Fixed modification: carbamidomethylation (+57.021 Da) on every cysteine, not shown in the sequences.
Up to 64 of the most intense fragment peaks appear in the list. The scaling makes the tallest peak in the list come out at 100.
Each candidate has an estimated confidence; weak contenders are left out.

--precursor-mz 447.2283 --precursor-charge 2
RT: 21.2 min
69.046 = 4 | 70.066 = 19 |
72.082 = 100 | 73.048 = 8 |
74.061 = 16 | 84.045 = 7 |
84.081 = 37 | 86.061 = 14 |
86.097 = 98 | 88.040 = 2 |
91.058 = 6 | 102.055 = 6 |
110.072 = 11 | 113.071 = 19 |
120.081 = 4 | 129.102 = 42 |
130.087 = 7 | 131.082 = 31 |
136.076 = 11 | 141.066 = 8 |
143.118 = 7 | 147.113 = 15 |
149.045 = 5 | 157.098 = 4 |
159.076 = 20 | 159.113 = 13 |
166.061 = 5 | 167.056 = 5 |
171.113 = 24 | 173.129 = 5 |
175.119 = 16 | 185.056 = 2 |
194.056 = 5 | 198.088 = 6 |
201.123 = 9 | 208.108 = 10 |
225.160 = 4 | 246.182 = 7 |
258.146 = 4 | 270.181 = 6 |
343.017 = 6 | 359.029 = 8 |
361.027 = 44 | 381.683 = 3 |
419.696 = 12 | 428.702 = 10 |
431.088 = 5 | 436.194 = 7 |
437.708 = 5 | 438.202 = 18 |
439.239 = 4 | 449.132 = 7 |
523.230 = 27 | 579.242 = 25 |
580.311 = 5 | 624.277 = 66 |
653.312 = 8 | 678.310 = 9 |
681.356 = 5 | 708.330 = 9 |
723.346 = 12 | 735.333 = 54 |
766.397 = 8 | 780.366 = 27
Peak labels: imm(V) (72.082), imm(T) (74.061), imm(L/I) (86.097), a2 (143.118), b2 (171.113), y1 (175.119), int(GVT) (258.146), b3 (270.181), y7-H2O++ (381.683), y3 (436.194), y4 (523.230), y5 (624.277), y6 (723.346), y7 (780.366)
Candidates: {"LGVTSTCR": 0.99}
Modified residues: only the fixed ones
Formula: C35H64N12O13S
Calculated mass: 892.4437 Da
Share of listed intensity explained: 41%
Backbone bonds with an ion: 6 of 7
Source protein: Cysteine desulfurase (EHO51_06795, A0A3G8M3C7)
Order not fixed by the main ion series: T6-C7

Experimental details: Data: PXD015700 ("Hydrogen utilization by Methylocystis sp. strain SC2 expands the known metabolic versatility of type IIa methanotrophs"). This sample is of Methylocystis hydrogenophila origin. Sample conditions: strain: SC2; material: cells. Protease: trypsin. MS/MS acquired on Q Exactive.